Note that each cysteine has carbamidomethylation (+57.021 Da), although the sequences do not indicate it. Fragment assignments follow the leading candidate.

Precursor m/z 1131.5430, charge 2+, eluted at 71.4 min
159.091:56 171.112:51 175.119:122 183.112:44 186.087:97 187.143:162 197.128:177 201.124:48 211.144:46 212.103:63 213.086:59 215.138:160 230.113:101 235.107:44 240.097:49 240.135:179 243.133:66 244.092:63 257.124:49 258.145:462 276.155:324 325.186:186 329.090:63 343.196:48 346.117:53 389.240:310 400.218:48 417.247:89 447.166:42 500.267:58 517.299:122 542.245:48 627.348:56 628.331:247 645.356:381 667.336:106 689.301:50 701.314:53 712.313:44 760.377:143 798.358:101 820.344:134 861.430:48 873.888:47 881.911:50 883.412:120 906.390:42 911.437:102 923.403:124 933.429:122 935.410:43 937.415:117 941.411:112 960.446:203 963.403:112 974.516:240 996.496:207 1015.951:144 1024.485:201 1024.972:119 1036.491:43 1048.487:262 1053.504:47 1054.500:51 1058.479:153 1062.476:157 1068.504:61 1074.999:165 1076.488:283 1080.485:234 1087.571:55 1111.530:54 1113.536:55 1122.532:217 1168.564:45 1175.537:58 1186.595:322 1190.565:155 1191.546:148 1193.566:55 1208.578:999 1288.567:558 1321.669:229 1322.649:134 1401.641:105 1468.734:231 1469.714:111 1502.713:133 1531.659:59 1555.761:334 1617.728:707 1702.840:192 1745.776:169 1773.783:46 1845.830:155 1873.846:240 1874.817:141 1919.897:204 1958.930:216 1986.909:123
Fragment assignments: internal-QG (186.087) | a2 (187.143) | b2-H2O (197.128) | internal-LP (211.144) | internal-TQ-H2O (212.103) | b2 (215.138) | internal-TQ (230.113) | internal-FS (235.107) | internal-IE (243.133) | internal-DQ (244.092) | internal-QQ (257.124) | y2-H2O (258.145) | y2 (276.155) | b3-H2O (325.186) | b3 (343.196) | internal-QGC (346.117) | y3 (389.240) | b4 (400.218) | internal-TQGC (447.166) | y4-NH3 (500.267) | y4 (517.299) | b5-H2O (542.245) | y5-H2O (627.348) | y5-NH3 (628.331) | y5 (645.356) | b6-H2O (689.301) | y6 (760.377) | y7 (861.430) | b8-H2O (923.403) | b8 (941.411) | y16++ (960.446) | y8 (974.516) | y17-NH3++ (1015.951) | y17++ (1024.485) | b9-H2O (1036.491) | b9 (1054.500) | y18++ (1074.999) | y9 (1111.530) | p-H2O++ (1122.532) | y10-H2O (1190.565) | y10-NH3 (1191.546) | y10 (1208.578) | b11 (1288.567) | y11 (1321.669) | b12 (1401.641) | y12 (1468.734) | b13 (1502.713) | y13 (1555.761) | b14 (1617.728) | y14 (1702.840) | b15 (1745.776) | y15-NH3 (1845.830) | b16 (1873.846) | y16 (1919.897) | a17 (1958.930) | b17 (1986.909)
Proposed sequence: LTQGCFSFLPDLTDQQIEK plus a sodium ion in place of a proton (+21.982 Da), site not determined
Probability correct: 0.90
Protein match: Multifunctional fusion protein (rbcS, Q9TK51)
Location: 3-21
Protein's organism: Phaeodactylum tricornutum
Precursor neutral mass: 2261.071 Da

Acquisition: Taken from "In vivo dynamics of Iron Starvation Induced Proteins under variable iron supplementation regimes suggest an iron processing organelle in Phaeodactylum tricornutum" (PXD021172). Sample species: Phaeodactylum tricornutum. Sample details: material: cells. Protease: trypsin. The spectra were recorded on Q Exactive Plus.